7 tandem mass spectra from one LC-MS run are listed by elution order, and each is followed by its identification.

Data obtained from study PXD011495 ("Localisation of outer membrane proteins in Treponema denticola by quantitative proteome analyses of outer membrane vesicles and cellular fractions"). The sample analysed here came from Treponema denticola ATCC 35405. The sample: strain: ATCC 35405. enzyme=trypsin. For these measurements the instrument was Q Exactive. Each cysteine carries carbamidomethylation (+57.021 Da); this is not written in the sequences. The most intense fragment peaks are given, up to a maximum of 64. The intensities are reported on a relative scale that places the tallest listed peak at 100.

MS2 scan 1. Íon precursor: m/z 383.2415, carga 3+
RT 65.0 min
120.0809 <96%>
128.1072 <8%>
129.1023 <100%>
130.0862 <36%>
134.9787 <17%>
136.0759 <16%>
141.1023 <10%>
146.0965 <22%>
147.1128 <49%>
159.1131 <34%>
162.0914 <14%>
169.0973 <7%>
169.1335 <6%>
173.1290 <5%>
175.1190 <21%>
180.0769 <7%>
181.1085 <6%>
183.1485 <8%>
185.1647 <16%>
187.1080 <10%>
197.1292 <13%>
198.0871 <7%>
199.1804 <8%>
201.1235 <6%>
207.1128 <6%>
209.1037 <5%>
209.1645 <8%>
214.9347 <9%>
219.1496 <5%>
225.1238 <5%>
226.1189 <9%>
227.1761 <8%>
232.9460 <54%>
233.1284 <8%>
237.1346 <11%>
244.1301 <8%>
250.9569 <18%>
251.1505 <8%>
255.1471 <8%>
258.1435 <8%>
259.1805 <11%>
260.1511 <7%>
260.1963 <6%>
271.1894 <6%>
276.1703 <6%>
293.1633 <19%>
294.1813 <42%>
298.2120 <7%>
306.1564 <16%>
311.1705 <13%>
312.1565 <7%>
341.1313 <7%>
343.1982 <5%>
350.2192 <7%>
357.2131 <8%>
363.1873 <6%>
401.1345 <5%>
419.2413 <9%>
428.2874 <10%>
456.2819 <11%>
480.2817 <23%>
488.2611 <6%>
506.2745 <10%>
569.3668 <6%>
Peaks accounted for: 120.0809 is imm F, 129.1023 is y_1-H2O, 130.0862 is y_1-NH3, 147.1128 is y_1, 185.1647 is a_2, 197.1292 is y_3++, 276.1703 is y_2-H2O, 294.1813 is y_2, 343.1982 is internal VKD, 357.2131 is internal KDL, 428.2874 is a_4, 456.2819 is b_4, 480.2817 is y_4, 569.3668 is b_5
Call: LVKDLVSVFK
Certainty: 99%
Runners-up: none in contention
PTMs: none | Observed mass: 1146.703 Da | Residues whose order the peaks leave open: L1-D4

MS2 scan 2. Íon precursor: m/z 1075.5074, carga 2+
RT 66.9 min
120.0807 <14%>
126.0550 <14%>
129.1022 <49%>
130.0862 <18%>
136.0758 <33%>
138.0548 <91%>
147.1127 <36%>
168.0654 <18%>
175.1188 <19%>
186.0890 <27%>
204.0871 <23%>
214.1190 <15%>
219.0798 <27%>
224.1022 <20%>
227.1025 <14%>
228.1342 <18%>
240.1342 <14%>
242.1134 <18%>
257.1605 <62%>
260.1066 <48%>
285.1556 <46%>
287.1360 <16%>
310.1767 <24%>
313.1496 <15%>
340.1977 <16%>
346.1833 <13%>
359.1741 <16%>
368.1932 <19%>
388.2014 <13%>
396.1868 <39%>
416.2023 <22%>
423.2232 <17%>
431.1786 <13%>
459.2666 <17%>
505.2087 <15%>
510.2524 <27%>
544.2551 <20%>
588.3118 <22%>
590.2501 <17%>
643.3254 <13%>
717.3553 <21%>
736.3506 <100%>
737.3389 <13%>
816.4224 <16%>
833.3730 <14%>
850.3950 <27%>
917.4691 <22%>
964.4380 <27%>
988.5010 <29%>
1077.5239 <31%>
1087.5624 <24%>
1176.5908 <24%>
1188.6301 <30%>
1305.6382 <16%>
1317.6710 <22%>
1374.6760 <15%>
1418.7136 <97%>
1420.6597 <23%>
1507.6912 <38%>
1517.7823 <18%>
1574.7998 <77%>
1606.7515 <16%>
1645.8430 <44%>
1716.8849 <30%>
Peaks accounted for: 120.0807 is imm F, 129.1022 is y_1-H2O, 130.0862 is y_1-NH3, 147.1127 is y_1, 186.0890 is b_3, 214.1190 is internal GGV, 257.1605 is a_4, 285.1556 is b_4, 359.1741 is internal VMQ, 423.2232 is y_3, 431.1786 is internal VSDE, 510.2524 is y_4, 544.2551 is b_6, 590.2501 is internal PESFE, 643.3254 is b_7, 736.3506 is y_6, 833.3730 is y_7-NH3, 850.3950 is y_7, 964.4380 is y_8, 1077.5239 is y_9, 1176.5908 is y_10, 1305.6382 is y_11, 1420.6597 is y_12, 1507.6912 is y_13, 1606.7515 is y_14
Call: AGGVMQVSDEVLNNPESFEK
Certainty: 99%
Runners-up: none in contention
PTMs: none | Observed mass: 2149.000 Da | Residues whose order the peaks leave open: A1-G3, M5-Q6, P15-E16, F18-E19

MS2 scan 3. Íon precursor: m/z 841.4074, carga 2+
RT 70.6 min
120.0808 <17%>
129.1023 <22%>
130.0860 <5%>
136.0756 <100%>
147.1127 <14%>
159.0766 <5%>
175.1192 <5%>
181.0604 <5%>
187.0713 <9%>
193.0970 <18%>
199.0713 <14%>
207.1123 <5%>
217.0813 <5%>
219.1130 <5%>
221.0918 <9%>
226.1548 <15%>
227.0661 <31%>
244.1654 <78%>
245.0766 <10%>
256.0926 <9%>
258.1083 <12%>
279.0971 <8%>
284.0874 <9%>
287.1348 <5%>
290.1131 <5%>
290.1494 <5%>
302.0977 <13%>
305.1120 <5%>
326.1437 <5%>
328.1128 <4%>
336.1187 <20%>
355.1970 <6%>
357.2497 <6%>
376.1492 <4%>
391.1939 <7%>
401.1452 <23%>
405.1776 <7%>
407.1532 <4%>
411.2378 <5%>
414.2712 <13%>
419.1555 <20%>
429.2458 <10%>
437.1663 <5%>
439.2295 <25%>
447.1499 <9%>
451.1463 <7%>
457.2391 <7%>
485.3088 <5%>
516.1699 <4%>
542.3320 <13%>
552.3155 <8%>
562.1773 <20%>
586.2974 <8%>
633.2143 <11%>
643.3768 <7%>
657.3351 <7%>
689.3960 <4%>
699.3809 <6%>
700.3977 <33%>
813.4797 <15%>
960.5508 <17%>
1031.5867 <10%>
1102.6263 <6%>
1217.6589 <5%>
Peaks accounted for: 120.0808 is imm F, 129.1023 is y_1-H2O, 130.0860 is y_1-NH3, 136.0756 is imm Y, 147.1127 is y_1, 159.0766 is internal GT, 187.0713 is internal DA, 193.0970 is internal GY-CO, 217.0813 is a_2, 219.1130 is internal AF, 221.0918 is internal GY, 226.1548 is y_2-H2O, 227.0661 is b_2-H2O, 244.1654 is y_2, 245.0766 is b_2, 258.1083 is internal DAA, 279.0971 is internal YD, 284.0874 is b_3-H2O, 287.1348 is internal GTGA, 290.1494 is internal AAF, 302.0977 is b_3, 336.1187 is internal DGY, 357.2497 is y_3, 405.1776 is internal DAAF, 407.1532 is internal GYDA, 414.2712 is y_4, 447.1499 is b_4-H2O, 451.1463 is internal DGYD, 485.3088 is y_5, 542.3320 is y_6, 562.1773 is b_5-H2O, 633.2143 is b_6-H2O, 643.3768 is y_7, 700.3977 is y_8, 813.4797 is y_9, 960.5508 is y_10, 1031.5867 is y_11, 1102.6263 is y_12, 1217.6589 is y_13
Call: EDGYDAAFIGTGAGLPK
Certainty: 99%
Runners-up: none in contention
PTMs: none | Observed mass: 1680.800 Da | Residues whose order the peaks leave open: E1-D2

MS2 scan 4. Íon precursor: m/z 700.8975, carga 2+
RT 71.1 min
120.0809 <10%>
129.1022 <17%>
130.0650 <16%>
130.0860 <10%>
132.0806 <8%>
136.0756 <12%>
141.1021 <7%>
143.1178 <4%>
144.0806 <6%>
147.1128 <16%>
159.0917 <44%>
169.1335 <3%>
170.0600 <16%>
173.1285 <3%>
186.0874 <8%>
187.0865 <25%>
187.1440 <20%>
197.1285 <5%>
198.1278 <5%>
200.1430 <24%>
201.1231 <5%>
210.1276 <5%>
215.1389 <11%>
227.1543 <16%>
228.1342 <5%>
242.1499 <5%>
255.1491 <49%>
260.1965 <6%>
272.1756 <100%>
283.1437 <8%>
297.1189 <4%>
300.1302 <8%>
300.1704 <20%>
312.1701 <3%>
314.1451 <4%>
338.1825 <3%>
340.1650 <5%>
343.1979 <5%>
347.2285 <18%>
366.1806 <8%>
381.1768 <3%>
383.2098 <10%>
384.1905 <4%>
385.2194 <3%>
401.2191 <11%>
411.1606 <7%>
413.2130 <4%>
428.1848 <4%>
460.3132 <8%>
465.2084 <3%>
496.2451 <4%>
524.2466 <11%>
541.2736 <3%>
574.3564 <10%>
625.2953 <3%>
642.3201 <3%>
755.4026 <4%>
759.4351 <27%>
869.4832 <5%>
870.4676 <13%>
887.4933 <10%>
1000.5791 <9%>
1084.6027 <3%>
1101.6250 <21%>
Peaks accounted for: 129.1022 is y_1-H2O, 130.0860 is y_1-NH3, 147.1128 is y_1, 159.0917 is imm W, 173.1285 is internal IS-CO, 186.0874 is internal QG, 187.1440 is internal IT-CO, 197.1285 is internal IT-H2O, 201.1231 is internal IS, 215.1389 is internal IT, 228.1342 is internal NI, 242.1499 is internal LQ, 260.1965 is y_2, 272.1756 is a_2, 300.1302 is internal GQN, 300.1704 is b_2, 314.1451 is internal QGQ, 343.1979 is y_6-NH3++, 347.2285 is y_3, 383.2098 is b_3-H2O, 401.2191 is b_3, 413.2130 is internal GQNI, 460.3132 is y_4, 574.3564 is y_5, 759.4351 is y_7, 869.4832 is y_8-H2O, 870.4676 is y_8-NH3, 887.4933 is y_8, 1000.5791 is y_9, 1084.6027 is y_10-NH3, 1101.6250 is y_10
Call: WITLQGQNISLK
Certainty: 99%
Runners-up: none in contention
PTMs: none | Observed mass: 1399.780 Da | Residues whose order the peaks leave open: W1-I2, G6-Q7

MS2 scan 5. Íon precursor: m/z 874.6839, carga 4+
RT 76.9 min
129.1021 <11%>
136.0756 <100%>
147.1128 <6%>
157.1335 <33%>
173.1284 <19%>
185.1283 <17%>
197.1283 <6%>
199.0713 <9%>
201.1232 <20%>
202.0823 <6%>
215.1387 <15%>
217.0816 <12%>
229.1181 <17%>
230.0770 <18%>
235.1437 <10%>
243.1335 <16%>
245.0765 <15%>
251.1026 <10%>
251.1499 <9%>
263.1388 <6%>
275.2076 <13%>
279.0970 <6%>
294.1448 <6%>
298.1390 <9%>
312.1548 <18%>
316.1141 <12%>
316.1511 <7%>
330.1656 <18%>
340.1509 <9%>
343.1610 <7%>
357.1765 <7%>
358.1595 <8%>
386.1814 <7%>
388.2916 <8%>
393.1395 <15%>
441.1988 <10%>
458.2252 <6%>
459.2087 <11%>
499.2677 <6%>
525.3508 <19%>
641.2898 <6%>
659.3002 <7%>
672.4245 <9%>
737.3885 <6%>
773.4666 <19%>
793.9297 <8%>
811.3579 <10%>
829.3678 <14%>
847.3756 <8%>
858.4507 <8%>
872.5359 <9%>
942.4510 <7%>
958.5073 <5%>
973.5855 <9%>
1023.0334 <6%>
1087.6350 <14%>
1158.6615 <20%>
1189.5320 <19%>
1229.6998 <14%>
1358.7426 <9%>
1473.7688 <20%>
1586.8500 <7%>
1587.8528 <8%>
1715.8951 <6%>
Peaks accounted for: 129.1021 is y_1-H2O, 136.0756 is imm Y, 147.1128 is y_1, 157.1335 is a_2, 173.1284 is internal SI-CO, 185.1283 is b_2, 197.1283 is internal TI-H2O, 199.0713 is internal DT-H2O, 201.1232 is internal SI, 202.0823 is internal GGS, 215.1387 is internal TI, 217.0816 is internal DT, 229.1181 is internal VE, 230.0770 is internal ND, 235.1437 is internal YV-CO, 243.1335 is internal IE, 245.0765 is internal DE, 251.1026 is internal DY-CO, 251.1499 is internal HL, 263.1388 is internal YV, 275.2076 is y_2, 279.0970 is internal DY, 298.1390 is internal VES-H2O, 312.1548 is internal ESI-H2O, 316.1141 is internal DEA, 316.1511 is internal VES, 330.1656 is internal ESI, 340.1509 is internal EID-H2O, 343.1610 is internal IND, 357.1765 is b_4, 358.1595 is internal EID, 386.1814 is internal TFH, 388.2916 is y_3, 393.1395 is internal NDY, 458.2252 is b_5, 459.2087 is internal ESIE, 499.2677 is internal TFHL, 525.3508 is y_4, 641.2898 is b_8-H2O, 659.3002 is b_8, 672.4245 is y_5, 737.3885 is y_13++, 773.4666 is y_6, 793.9297 is y_14++, 829.3678 is b_10-H2O, 847.3756 is b_10, 858.4507 is y_15++, 872.5359 is y_7, 942.4510 is b_11-H2O, 958.5073 is y_17++, 973.5855 is y_8, 1023.0334 is y_18++, 1087.6350 is y_9, 1158.6615 is y_10, 1189.5320 is b_13, 1229.6998 is y_11, 1358.7426 is y_12, 1473.7688 is y_13, 1586.8500 is y_14, 1587.8528 is y_14 iso1, 1715.8951 is y_15
Call: ALGDTGGSSTINDYVESIEIDEAANTVTFHLKK
Certainty: 99%
Runners-up: none in contention
PTMs: none | Observed mass: 3494.706 Da | Residues whose order the peaks leave open: A1-L2, G3-D4, G6-S8, S9-T10, I11-D13, Y14-V15, S17-I18

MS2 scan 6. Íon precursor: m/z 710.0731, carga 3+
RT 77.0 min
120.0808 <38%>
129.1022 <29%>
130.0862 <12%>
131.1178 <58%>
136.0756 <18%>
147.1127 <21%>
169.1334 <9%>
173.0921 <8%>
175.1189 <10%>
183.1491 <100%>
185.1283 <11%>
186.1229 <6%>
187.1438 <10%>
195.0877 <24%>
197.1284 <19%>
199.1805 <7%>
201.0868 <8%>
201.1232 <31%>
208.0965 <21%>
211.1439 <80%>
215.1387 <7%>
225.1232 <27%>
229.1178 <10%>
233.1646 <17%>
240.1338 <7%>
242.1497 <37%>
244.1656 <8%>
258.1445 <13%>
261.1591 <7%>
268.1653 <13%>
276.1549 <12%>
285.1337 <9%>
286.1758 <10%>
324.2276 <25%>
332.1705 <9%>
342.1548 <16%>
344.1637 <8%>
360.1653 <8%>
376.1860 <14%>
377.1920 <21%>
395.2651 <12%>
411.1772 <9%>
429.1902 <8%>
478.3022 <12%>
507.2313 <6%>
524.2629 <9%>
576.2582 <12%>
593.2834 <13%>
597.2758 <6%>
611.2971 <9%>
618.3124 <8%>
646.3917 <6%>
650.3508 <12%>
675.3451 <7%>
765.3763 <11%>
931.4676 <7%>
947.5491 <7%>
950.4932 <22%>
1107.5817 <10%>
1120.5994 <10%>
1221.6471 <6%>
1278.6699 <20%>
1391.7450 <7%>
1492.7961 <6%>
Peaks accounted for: 120.0808 is imm F, 129.1022 is y_1-H2O, 130.0862 is y_1-NH3, 147.1127 is y_1, 225.1232 is b_2-NH3, 242.1497 is b_2, 258.1445 is y_2-H2O, 268.1653 is internal IAT-H2O, 276.1549 is y_2, 286.1758 is internal IAT, 324.2276 is internal PII, 395.2651 is internal PIIA, 650.3508 is y_5, 765.3763 is y_6, 950.4932 is y_8, 1120.5994 is y_10, 1221.6471 is y_11, 1278.6699 is y_12, 1391.7450 is y_13, 1492.7961 is y_14
Call: LQPIIATLGTGIGKDFNIEK
Certainty: 99%
Runners-up: none in contention
PTMs: none | Observed mass: 2127.197 Da | Residues whose order the peaks leave open: L1-Q2, P3-A6, G11-I12, G13-K14, F16-I18

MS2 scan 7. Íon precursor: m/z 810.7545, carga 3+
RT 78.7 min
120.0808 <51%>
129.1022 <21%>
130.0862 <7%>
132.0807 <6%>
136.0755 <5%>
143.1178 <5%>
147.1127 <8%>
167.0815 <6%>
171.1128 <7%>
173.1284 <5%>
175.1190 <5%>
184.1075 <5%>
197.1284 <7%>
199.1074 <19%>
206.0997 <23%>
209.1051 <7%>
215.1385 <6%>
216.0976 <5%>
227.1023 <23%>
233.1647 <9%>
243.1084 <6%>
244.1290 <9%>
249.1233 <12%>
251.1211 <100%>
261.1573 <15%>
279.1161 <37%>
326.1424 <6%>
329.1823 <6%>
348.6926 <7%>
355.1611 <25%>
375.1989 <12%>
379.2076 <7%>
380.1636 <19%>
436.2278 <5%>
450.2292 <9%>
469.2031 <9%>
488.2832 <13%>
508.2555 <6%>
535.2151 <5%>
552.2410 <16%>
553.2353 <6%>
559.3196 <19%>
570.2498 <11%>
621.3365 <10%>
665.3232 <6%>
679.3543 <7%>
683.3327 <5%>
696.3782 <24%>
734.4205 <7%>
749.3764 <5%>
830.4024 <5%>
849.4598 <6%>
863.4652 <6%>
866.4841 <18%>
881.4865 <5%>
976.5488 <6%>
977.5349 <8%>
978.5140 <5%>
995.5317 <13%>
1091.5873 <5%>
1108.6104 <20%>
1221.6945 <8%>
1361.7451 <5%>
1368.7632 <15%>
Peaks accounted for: 120.0808 is imm F, 129.1022 is y_1-H2O, 130.0862 is y_1-NH3, 143.1178 is internal GI-CO, 147.1127 is y_1, 171.1128 is internal GI, 197.1284 is internal TI-H2O, 199.1074 is internal TP, 209.1051 is internal HA, 215.1385 is internal TI, 216.0976 is internal NT, 227.1023 is internal PE, 243.1084 is internal QN, 244.1290 is y_2-NH3, 249.1233 is internal FT, 251.1211 is a_2, 261.1573 is y_2, 279.1161 is b_2, 329.1823 is internal NTI, 348.6926 is y_6++, 355.1611 is internal PEQ, 375.1989 is y_3, 379.2076 is internal GIHA, 380.1636 is b_3, 436.2278 is internal HALN, 469.2031 is internal PEQN, 488.2832 is y_4, 559.3196 is y_5, 570.2498 is internal PEQNT, 679.3543 is y_6-NH3, 683.3327 is internal PEQNTI, 696.3782 is y_6, 849.4598 is y_8-NH3, 866.4841 is y_8, 995.5317 is y_9, 1091.5873 is y_10-NH3, 1108.6104 is y_10, 1221.6945 is y_11, 1368.7632 is y_12
Call: MFTPEQNTIFILEGIHALNNK
Certainty: 99%
Runners-up: none in contention
PTMs: none | Observed mass: 2429.242 Da | Residues whose order the peaks leave open: M1-F2, P4-I9, G14-I15